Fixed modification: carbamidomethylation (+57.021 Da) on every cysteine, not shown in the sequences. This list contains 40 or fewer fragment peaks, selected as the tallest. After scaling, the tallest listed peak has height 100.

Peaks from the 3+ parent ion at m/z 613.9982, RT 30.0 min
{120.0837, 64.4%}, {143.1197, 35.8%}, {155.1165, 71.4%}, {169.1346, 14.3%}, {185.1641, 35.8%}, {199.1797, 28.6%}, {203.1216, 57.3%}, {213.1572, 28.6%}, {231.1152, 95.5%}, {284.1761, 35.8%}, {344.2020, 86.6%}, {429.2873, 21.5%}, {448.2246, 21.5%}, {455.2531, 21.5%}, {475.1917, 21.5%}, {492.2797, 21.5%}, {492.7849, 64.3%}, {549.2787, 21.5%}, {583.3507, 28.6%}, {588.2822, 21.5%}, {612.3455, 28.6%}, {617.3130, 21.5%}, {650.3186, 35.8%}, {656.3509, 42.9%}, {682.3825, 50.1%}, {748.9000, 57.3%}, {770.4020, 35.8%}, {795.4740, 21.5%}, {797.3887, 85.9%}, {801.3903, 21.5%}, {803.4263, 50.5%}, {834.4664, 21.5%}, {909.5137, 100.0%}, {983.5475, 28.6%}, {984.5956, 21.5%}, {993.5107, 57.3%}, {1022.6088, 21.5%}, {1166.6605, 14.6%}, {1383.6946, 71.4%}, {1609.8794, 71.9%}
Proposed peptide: VMIICGSGLGGIADLVHK
ID confidence: very high, 99%
Other contenders: none
Mods: only the fixed ones
Formula: C80H138N22O23S2
Calculated mass: 1838.9747 Da
Share of listed intensity explained: 46%
Observed mass: 1838.973 Da
Stretches of unproven order: V1-M2, S7-G8, A13-V16, H17-K18
Assigned peaks:
{120.0837, 64.4%} = n/a, {143.1197, 35.8%} = n/a, {155.1165, 71.4%} = n/a, {169.1346, 14.3%} = n/a, {185.1641, 35.8%} = n/a, {199.1797, 28.6%} = n/a, {203.1216, 57.3%} = a(2), {213.1572, 28.6%} = n/a, {231.1152, 95.5%} = b(2), {284.1761, 35.8%} = y(2), {344.2020, 86.6%} = b(3), {429.2873, 21.5%} = n/a, {448.2246, 21.5%} = n/a, {455.2531, 21.5%} = y(9)++, {475.1917, 21.5%} = n/a, {492.2797, 21.5%} = n/a, {492.7849, 64.3%} = n/a, {549.2787, 21.5%} = n/a, {583.3507, 28.6%} = n/a, {588.2822, 21.5%} = n/a, {612.3455, 28.6%} = y(13)++, {617.3130, 21.5%} = b(5), {650.3186, 35.8%} = n/a, {656.3509, 42.9%} = n/a, {682.3825, 50.1%} = y(6), {748.9000, 57.3%} = y(15)++, {770.4020, 35.8%} = n/a, {795.4740, 21.5%} = y(7), {797.3887, 85.9%} = n/a, {801.3903, 21.5%} = n/a, {803.4263, 50.5%} = n/a, {834.4664, 21.5%} = n/a, {909.5137, 100.0%} = y(9), {983.5475, 28.6%} = n/a, {984.5956, 21.5%} = n/a, {993.5107, 57.3%} = n/a, {1022.6088, 21.5%} = y(10), {1166.6605, 14.6%} = y(12), {1383.6946, 71.4%} = y(14), {1609.8794, 71.9%} = y(16)

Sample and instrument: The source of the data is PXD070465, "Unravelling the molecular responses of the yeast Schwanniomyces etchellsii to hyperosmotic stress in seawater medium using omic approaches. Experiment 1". Conditions of this sample: organism: Schwanniomyces etchellsii; strain: CECT 11406; material: yeast cells. Digested with trypsin. Tandem mass spectra were obtained on TripleTOF 6600+.